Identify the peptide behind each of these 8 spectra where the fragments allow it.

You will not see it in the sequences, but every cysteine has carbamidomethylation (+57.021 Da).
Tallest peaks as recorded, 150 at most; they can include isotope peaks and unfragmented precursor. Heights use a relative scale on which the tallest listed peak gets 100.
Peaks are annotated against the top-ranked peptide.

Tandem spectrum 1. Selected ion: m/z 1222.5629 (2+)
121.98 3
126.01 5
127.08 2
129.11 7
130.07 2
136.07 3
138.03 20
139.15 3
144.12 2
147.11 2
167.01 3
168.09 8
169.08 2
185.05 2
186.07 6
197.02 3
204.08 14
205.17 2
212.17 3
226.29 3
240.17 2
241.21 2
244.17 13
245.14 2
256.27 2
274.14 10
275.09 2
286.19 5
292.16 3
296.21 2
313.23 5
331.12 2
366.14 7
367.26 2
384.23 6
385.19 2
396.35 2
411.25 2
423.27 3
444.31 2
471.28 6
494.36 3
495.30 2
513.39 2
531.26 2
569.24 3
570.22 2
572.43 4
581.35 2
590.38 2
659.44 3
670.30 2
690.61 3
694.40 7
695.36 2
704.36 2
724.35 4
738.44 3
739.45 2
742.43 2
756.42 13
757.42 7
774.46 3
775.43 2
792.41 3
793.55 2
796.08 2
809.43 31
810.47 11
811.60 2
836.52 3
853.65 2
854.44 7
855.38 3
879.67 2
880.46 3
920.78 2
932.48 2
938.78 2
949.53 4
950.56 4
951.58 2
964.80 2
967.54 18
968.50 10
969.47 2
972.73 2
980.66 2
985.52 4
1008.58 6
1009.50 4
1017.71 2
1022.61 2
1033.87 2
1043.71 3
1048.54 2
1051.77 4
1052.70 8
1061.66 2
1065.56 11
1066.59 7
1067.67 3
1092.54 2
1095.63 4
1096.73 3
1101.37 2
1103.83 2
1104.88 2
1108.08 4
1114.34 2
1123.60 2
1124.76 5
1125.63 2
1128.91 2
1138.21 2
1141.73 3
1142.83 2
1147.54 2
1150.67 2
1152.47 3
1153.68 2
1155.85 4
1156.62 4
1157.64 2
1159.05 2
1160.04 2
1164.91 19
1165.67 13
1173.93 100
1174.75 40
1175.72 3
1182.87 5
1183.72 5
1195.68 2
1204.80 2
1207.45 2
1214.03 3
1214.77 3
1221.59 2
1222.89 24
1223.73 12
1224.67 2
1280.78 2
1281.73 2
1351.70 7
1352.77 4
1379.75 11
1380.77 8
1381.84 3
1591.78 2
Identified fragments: y1 +K (147.11); y2 +P (244.17); y3 +S[Phospho] (411.25); y5 +SA (569.24); y7 +ST (757.42); y8 +P (854.44); y9 +N (968.50); y10 +P (1065.56); b2 +RE (286.19); b3 +H (423.27); b4 +A (494.36); b5 +S (581.35); b6 +I (694.40); b7 +D (809.43); b8 +A (880.46); b9 +Q (1008.58); b10 +S (1095.63); b13 +GAG (1280.78); b14 +V (1379.75); y2-H2O (226.29); y3-H3PO4 (313.23); y4-H3PO4 (384.23); y5-H3PO4 (471.28); y6-H3PO4 (572.43); y7-H3PO4 (659.44); y8-H3PO4 (756.42); y8-H2O (836.52); y10-H3PO4 (967.54); y11-H3PO4 (1066.59); y12-H3PO4 (1123.60); b7-NH3 (792.41); a9 (980.66); a14 (1351.70); parent-H3PO4^2 (1173.93); y4-H3PO4 13C (385.19); b6 13C (695.36); b7 13C (810.47); y8 13C (855.38); y9 13C (969.47); b9 13C (1009.50); b10 13C (1096.73); b13 13C (1281.73); b14 13C (1380.77)
Plausible peptides:
1. REHASIDAQSGAGVPNPSTSAS[Phospho]PK [95%]
Calculated mass: 2443.1129 Da | Share of listed intensity explained: 46% | Neutral mass: 2443.111 Da

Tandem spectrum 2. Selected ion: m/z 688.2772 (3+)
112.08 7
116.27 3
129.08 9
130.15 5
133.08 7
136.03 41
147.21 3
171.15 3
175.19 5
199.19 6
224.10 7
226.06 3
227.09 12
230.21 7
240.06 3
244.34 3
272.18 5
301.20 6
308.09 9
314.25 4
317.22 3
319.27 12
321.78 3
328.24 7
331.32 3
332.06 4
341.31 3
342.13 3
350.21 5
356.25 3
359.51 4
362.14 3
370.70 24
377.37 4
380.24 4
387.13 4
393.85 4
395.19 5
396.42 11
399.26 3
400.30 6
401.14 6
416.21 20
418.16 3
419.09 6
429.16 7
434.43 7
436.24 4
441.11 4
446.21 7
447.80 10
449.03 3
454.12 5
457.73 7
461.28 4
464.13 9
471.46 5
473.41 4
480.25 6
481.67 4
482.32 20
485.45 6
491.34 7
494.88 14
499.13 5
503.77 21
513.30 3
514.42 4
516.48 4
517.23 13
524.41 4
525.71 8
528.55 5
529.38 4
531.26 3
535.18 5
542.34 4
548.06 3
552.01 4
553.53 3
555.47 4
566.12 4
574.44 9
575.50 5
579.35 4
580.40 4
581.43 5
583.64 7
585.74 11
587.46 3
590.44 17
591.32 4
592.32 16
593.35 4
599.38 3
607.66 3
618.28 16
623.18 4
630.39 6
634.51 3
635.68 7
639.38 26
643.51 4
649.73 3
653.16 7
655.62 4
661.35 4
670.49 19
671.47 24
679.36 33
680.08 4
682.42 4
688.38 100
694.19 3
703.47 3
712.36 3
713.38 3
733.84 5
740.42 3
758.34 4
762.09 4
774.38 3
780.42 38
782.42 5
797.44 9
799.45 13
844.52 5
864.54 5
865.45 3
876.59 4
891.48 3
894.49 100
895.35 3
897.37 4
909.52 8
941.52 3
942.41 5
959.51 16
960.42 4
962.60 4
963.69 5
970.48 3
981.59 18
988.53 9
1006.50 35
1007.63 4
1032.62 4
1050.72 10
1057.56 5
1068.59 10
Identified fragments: y1 +R (175.19); y3 +SG (319.27); y6 +GTD (592.32); y7 +S (679.36); y8 +T (780.42); y9 +E (909.52); y10 +P (1006.50); y10^2 (503.77); y17^2 (981.59); b2 +TK (230.21); b7 (897.37); y4-H2O (416.21); y5-H2O (517.23); y10-H2O^2 (494.88); b5-H3PO4 (542.34); b7-H3PO4 (799.45); b8-H3PO4 (959.51); b8-H3PO4 13C (960.42); y10 13C (1007.63)
Plausible peptides:
1. TKS[Phospho]WGEQCPETSGTDSGR [80%]
2. T[Phospho]KSWGEQCPETSGTDSGR [15%]
Neutral mass: 2061.810 Da

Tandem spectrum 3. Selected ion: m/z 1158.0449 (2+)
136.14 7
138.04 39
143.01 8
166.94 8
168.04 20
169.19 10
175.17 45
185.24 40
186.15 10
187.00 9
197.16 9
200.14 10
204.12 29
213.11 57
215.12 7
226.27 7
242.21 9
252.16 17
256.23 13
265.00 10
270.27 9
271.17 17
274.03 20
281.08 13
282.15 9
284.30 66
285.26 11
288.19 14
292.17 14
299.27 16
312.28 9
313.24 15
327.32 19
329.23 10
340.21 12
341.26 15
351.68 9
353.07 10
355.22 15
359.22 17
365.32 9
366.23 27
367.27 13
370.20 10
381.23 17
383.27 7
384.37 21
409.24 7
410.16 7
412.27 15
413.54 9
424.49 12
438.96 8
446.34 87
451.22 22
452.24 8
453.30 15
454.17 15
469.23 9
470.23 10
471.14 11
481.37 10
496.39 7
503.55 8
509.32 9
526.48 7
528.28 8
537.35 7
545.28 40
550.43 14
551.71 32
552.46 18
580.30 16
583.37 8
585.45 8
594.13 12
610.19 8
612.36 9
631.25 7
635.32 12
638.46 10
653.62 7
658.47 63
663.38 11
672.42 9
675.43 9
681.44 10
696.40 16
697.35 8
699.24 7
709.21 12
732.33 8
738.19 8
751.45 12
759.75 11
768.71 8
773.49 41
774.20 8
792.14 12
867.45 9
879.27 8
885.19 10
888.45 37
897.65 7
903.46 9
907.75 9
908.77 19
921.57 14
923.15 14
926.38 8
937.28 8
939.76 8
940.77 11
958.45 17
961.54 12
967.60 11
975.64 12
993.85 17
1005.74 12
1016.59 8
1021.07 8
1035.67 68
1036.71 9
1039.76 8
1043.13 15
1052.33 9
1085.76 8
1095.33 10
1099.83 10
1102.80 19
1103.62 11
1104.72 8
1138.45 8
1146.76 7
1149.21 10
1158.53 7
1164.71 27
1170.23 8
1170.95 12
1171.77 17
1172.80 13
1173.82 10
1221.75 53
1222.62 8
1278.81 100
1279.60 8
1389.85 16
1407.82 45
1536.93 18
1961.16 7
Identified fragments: y1 +R (175.17); y2 +L (288.19); y3 +A (359.22); y4 +S (446.34); y5 +V (545.28); y6 +L (658.47); y7 +D (773.49); y8 +D (888.45); y9 +F (1035.67); y10 +E (1164.71); y11 +G (1221.75); y12 +G (1278.81); y13 +E (1407.82); y14 +E (1536.93); y18 (1961.16); y19^2 +A (1016.59); y20^2 +A (1052.33); b2 +VL (213.11); b3 +A (284.30); b4 +A (355.22); b5 +G (412.27); y2-H2O (270.27); y2-NH3 (271.17); y3-H2O (341.26); y10-H2O (1146.76); b6-H2O (481.37); b8-H3PO4 (681.44); b10-H3PO4 (939.76); a2 (185.24); a3 (256.23); a4 (327.32); a5 (384.37); a7 (638.46); a8 (751.45); parent-H2O^2 (1149.21); y9 13C (1036.71); y11 13C (1222.62)
Plausible peptides:
1. VLAAGSS[Phospho]LEEGGEFDDLVSALR [65%]
2. VLAAGS[Phospho]SLEEGGEFDDLVSALR [35%]
Neutral mass: 2314.075 Da

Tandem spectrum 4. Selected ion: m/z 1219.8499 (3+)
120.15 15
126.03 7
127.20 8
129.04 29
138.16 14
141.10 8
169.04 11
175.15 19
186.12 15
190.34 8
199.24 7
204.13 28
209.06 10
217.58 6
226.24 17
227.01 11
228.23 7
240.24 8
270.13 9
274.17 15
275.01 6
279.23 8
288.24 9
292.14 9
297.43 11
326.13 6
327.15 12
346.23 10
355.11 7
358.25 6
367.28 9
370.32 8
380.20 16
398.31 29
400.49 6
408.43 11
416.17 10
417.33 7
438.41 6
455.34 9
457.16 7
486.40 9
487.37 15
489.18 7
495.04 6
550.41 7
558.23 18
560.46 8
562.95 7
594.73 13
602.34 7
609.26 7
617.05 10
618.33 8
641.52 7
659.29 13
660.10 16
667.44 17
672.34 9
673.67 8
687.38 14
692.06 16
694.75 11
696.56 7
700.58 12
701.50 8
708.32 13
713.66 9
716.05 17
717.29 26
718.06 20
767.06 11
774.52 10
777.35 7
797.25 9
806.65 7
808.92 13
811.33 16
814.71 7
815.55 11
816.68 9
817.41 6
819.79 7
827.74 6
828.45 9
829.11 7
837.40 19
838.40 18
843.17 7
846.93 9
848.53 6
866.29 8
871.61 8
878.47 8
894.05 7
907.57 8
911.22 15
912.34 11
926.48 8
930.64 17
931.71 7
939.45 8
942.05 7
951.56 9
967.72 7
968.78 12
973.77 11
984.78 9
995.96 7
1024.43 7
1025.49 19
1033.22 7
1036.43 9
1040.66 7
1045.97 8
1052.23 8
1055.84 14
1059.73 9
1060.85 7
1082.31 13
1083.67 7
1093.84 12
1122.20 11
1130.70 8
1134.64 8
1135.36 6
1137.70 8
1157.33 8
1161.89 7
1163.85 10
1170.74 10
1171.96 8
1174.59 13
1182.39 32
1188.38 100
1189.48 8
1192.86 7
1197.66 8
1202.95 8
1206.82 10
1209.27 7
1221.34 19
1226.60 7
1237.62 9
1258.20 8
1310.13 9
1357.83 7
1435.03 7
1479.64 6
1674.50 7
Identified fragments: y1 +R (175.15); y2 +L (288.24); y3 +Q (416.17); y4 +A (487.37); y6 +EA (687.38); y7 +K (815.55); y7^2 (408.43); y8 +D (930.64); y9 +E (1059.73); y10 +E (1188.38); y14^2 (817.41); b2 +KP (226.24); b3 +A (297.43); b10 (1134.64); b13 +DDD (1479.64); b17^2 (984.78); y3-H2O (398.31); b4-H3PO4 (380.20); b9-H3PO4 (907.57); b10-H3PO4 (1036.43); b21-H3PO4^2 (1122.20); y5 or b5-NH3 (558.23); imm F (120.15); y8 13C (931.71); y9 13C (1060.85); y10 13C (1189.48)
Plausible peptides:
1. KPAT[Phospho]PAEDDEDDDIDLFGSDNEEEDKEAAQLR [80%]
2. KPATPAEDDEDDDIDLFGS[Phospho]DNEEEDKEAAQLR [15%]
Neutral mass: 3656.528 Da

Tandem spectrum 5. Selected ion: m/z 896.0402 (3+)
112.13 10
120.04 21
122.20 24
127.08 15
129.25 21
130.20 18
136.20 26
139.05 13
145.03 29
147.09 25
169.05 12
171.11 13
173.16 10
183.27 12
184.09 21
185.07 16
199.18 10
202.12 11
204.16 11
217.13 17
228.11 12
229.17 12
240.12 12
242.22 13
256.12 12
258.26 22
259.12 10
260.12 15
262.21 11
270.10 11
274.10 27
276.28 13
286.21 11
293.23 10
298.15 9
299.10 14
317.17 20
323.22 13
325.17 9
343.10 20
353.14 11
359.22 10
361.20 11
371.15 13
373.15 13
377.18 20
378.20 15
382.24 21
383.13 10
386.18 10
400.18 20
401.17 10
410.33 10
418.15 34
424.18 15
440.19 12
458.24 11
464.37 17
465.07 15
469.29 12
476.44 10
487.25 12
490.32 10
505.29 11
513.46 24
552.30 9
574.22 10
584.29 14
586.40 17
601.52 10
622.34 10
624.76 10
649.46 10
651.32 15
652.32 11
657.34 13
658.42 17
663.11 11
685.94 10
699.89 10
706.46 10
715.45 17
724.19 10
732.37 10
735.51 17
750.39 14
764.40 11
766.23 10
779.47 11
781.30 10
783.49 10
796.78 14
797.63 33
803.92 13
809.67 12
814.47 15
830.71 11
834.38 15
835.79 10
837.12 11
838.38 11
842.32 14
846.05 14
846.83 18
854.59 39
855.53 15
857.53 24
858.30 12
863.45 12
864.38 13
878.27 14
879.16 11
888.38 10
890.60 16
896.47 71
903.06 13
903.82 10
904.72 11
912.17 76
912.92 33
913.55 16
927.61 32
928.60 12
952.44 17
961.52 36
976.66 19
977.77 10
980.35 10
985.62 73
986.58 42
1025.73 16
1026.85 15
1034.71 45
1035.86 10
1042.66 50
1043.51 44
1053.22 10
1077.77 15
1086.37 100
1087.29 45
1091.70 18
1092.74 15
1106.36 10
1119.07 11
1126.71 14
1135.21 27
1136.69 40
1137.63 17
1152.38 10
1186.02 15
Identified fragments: y1 +K (147.09); y3 +TE (377.18); y4 +I (490.32); y5 +S[Phospho] (657.34); y11^2 (699.89); y12^2 +E (764.40); y13^2 +Y (846.05); y16^2 +FDD (1034.71); y18^2 +SN (1135.21); b2 +GS (145.03); b3 +G (202.12); b4 +D (317.17); b5 +T (418.15); b8 +SNF (766.23); y7-H3PO4 (814.47); y8-H3PO4 (927.61); y14-H3PO4^2 (854.59); y15-H3PO4^2 (912.17); y16-H3PO4^2 (985.62); y19-H3PO4^2 (1136.69); b2-H2O (127.08); b3-H2O (184.09); b4-H2O (299.10); y9-H3PO4 or y17-H3PO4^2 (1042.66); imm F (120.04); y8-H3PO4 13C (928.60)
Plausible peptides:
1. GSGDTSNFDDYEEEDIRVS[Phospho]ITEK [90%]
2. GSGDTSNFDDYEEEDIRVSIT[Phospho]EK [10%]
Calculated mass: 2685.0967 Da | Share of listed intensity explained: 26% | Neutral mass: 2685.099 Da

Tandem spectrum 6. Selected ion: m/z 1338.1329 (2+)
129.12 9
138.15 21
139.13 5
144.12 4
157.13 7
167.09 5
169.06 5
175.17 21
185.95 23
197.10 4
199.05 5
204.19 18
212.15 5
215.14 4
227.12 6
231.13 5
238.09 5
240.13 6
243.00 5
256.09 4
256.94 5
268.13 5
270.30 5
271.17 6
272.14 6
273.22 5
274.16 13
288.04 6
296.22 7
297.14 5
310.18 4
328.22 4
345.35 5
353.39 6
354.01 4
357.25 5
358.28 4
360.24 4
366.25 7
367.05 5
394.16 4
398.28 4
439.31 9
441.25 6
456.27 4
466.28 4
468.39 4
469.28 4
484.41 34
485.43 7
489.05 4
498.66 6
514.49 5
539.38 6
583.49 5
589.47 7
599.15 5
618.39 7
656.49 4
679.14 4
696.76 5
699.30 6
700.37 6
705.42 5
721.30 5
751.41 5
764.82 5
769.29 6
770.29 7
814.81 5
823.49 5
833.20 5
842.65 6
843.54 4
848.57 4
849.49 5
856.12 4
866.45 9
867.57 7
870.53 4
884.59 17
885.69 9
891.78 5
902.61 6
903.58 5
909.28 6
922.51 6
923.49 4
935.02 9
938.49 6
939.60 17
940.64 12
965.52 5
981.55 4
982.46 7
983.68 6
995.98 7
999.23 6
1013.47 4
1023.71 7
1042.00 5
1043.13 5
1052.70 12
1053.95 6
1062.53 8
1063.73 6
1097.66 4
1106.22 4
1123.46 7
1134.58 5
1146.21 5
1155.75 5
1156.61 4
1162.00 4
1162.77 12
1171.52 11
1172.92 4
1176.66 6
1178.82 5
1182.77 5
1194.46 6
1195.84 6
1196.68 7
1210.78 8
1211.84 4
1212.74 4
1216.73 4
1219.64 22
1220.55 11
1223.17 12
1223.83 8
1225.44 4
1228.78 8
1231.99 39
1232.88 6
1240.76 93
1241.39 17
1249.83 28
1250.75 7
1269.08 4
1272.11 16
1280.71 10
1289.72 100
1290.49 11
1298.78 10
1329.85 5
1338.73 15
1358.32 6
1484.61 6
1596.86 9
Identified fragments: y1 +R (175.17); y4 +PVI (484.41); y6 +SE (700.37); y8 +AA (842.65); y9 +P (939.60); y10 +L (1052.70); b9 (982.46); y1-H2O (157.13); y2-H2O (270.30); b2-NH3 (296.22); b3-NH3 (353.39); b4-H3PO4 (439.31); b6-H3PO4 (583.49); b7-NH3 (751.41); b8-H2O (849.49); b9-H3PO4 (884.59); b9-NH3 (965.52); b10-H3PO4 (1013.47); b11-H3PO4 (1194.46); a1 (129.12); y4 13C (485.43); y8 13C (843.54); b9-H3PO4 13C (885.69); y9 13C (940.64)
Plausible peptides:
1. RRGS[Phospho]SGSVDET[Phospho]LFALPAASEPVIR [40%]
2. RRGSS[Phospho]GSVDET[Phospho]LFALPAASEPVIR [30%]
3. RRGSSGS[Phospho]VDET[Phospho]LFALPAASEPVIR [15%]
Neutral mass: 2674.251 Da

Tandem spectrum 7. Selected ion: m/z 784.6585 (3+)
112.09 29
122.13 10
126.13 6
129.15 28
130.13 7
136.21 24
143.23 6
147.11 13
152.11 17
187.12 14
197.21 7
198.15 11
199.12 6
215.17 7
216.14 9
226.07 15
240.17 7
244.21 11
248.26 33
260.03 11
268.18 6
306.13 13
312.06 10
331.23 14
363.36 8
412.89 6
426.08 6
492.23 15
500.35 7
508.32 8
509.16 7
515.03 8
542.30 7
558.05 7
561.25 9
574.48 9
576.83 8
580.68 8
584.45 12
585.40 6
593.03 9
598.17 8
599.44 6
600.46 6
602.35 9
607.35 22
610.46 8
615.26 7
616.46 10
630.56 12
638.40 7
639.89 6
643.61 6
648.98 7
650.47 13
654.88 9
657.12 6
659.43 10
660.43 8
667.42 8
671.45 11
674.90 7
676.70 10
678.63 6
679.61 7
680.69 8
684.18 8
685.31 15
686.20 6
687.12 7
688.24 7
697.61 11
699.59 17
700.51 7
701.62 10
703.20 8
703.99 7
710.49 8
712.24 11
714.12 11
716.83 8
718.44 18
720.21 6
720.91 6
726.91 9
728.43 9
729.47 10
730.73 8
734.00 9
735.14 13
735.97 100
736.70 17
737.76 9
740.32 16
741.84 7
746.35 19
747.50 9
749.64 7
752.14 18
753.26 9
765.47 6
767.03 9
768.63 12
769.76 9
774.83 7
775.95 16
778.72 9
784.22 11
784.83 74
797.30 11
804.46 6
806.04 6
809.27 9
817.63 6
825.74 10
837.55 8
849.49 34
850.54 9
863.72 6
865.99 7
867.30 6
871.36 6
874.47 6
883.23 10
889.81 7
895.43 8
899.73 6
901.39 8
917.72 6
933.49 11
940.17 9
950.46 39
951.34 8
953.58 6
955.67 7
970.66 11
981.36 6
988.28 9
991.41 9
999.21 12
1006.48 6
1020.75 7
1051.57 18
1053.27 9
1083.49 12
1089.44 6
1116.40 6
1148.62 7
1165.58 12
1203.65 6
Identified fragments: y1 +K (147.11); y2 +T (248.26); y3 +D (363.36); y4 +E (492.23); y5 +D (607.35); y7 +IE (849.49); y8 +T (950.46); y9 +T (1051.57); y10 +N (1165.58); b5^2 (244.21); b6 +E (616.46); b19^2 (1053.27); y1-H2O (129.15); b9-H3PO4 (901.39); b12-H3PO4 (1203.65); b12-H3PO4^2 (602.35); a4 (331.23); y16^2 or y8-NH3 (933.49); y7 13C (850.54); y8 13C (951.34)
Plausible peptides:
1. SDGVKESS[Phospho]ESTNTTIEDEDTK [35%]
2. SDGVKES[Phospho]SESTNTTIEDEDTK [25%]
3. SDGVKESSES[Phospho]TNTTIEDEDTK [25%]
4. SDGVKESSEST[Phospho]NTTIEDEDTK [10%]
Neutral mass: 2350.954 Da

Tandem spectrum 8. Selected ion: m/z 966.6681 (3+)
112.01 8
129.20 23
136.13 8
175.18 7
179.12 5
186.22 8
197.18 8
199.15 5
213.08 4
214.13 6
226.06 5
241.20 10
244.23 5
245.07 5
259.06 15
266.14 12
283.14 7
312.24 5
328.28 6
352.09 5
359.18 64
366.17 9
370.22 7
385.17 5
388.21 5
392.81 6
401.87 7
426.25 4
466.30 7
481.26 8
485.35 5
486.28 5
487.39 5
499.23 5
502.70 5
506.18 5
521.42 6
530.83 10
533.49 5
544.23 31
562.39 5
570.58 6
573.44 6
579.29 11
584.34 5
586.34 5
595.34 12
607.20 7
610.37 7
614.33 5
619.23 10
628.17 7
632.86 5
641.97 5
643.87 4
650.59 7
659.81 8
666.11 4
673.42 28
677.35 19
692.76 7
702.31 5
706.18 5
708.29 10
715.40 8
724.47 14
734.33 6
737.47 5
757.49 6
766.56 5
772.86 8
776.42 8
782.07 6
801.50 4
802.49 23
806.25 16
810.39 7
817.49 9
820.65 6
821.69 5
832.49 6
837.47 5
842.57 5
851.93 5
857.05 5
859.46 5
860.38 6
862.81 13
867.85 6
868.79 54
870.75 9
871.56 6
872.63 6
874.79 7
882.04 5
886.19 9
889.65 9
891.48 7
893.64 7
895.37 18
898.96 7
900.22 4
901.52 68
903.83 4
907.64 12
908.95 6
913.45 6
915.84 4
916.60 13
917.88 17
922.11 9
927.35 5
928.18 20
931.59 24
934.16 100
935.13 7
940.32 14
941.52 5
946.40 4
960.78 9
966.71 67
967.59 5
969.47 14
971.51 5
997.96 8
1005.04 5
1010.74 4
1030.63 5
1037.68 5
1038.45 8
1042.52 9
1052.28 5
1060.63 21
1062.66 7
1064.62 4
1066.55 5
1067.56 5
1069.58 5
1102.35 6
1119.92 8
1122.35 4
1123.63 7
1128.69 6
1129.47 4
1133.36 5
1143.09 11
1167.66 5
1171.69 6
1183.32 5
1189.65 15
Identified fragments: y1 +R (175.18); y3 +PS (359.18); y4 +K (487.39); y5 +G (544.23); y6 +E (673.42); y7 +E (802.49); y8 +E (931.59); y9 +E (1060.63); y9^2 (530.83); y10 +E (1189.65); y10^2 (595.34); y12^2 +EE (724.47); y14^2 +AD (817.49); b2 +GR (214.13); b6 (806.25); b7 +Y (969.47); y9-H2O (1042.52); y16-H3PO4^2 (916.60); b2-NH3 (197.18); b5-H3PO4 (579.29); b6-H3PO4 (708.29); b14-H3PO4^2 (870.75); b17-H3PO4^2 (1064.62); b5 or b11-H3PO4^2 (677.35); parent-H3PO4^3 (934.16); parent-H2O^3 (960.78); imm Y (136.13)
Plausible peptides:
1. GRS[Phospho]T[Phospho]DEYS[Phospho]EADEEEEEEEGKPSR [98%]
Calculated mass: 2896.9839 Da | Share of listed intensity explained: 34% | Neutral mass: 2896.982 Da

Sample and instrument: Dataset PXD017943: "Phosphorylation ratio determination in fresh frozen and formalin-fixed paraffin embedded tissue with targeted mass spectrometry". In terms of species, the sample is from Homo sapiens. Instrument | Orbitrap Fusion Lumos. Fragment masses are of low resolution, good to about 0.5 m/z.